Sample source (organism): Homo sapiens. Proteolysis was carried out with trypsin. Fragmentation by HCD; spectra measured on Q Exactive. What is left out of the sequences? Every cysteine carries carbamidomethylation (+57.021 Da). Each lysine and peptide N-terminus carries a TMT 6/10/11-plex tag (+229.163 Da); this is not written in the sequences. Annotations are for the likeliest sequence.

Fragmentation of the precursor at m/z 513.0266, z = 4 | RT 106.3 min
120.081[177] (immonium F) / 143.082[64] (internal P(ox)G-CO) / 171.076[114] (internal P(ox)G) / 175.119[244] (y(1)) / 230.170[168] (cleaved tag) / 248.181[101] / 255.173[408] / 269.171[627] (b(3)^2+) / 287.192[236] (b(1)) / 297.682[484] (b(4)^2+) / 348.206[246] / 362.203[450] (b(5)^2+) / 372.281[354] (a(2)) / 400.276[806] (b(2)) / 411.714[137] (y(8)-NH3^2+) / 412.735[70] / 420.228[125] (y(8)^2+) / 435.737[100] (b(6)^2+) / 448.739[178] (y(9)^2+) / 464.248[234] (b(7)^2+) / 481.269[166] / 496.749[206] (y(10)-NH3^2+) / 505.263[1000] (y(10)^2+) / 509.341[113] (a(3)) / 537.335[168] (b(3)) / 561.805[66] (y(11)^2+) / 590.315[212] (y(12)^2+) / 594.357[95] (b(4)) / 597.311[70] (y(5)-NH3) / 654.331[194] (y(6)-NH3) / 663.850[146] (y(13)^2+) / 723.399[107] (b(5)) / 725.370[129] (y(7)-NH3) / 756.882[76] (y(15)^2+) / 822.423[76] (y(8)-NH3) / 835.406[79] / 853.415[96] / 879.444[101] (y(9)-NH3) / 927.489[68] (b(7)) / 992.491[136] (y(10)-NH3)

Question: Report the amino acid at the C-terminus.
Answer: Arginine [R].

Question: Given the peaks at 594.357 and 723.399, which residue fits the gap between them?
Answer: The step is 129.042; glutamate (E) has residue mass 129.043 and matches it.

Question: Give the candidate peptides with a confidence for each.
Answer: GLHGEFGLP(ox)GPAGPRGER
Confidence: probable, 90%

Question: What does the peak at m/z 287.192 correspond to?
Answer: What appears at m/z 287.192 is b(1), namely the first residue (G), charge 1+.

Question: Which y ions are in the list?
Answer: y1, y8, y9, y10, y11, y12, y13 and y15.